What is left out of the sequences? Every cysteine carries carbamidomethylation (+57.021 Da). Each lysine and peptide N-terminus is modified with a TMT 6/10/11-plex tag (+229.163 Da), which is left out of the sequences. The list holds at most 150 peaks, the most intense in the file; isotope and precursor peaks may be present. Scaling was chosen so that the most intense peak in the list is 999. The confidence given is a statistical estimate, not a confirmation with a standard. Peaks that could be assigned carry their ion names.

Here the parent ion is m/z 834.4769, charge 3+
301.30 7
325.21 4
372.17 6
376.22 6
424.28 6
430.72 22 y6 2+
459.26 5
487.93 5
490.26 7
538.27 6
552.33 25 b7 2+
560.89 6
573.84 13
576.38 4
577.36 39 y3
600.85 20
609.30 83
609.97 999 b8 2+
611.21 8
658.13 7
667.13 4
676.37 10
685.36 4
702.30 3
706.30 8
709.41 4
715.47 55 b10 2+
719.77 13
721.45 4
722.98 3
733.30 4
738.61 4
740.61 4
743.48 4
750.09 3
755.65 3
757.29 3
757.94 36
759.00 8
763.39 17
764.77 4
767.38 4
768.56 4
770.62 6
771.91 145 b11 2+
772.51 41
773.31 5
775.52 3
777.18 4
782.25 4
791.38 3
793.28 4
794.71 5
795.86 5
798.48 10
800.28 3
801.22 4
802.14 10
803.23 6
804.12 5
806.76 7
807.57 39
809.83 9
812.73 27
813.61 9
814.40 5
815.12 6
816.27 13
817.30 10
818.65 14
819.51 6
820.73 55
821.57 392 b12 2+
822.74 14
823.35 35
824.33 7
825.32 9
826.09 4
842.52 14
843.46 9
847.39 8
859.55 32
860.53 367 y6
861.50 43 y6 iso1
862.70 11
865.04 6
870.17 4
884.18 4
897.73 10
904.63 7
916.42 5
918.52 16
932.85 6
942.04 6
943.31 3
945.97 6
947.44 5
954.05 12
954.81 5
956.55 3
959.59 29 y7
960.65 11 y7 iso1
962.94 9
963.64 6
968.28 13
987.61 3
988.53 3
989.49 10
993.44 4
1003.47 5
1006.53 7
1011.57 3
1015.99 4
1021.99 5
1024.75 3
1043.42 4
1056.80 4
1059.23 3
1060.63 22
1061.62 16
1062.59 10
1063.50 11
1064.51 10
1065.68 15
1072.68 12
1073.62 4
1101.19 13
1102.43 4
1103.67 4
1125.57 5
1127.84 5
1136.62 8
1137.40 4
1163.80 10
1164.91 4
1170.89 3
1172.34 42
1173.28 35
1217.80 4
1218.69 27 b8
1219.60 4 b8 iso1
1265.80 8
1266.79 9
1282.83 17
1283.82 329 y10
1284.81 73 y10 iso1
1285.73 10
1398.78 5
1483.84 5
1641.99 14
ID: AASGTKEDPNLVPSVSNK - 0.99
Modified residues: only the fixed ones
Chemical formula: C100[13C]12H188N25[15N]3O35
Error: -0.7 ppm
Intensity explained: 66%
Organism: Rattus norvegicus
Neutral mass: 2500.409 Da
Residues the ladder does not order: A1-E7, P9-N10, P13-V15, S16-K18

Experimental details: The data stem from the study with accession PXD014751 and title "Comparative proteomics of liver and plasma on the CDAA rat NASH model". Sample from Rattus norvegicus. Sample details: strain: Han Wistar (RjHan:WI); time: 12 weeks on diet; diet: CDAA and CSAA animals mixed in one TMT plex. Protein digestion was performed with trypsin. Peptides were fragmented with CID and the spectra were recorded on Orbitrap Fusion Lumos. The fragment scans are low resolution (about ±0.5 m/z).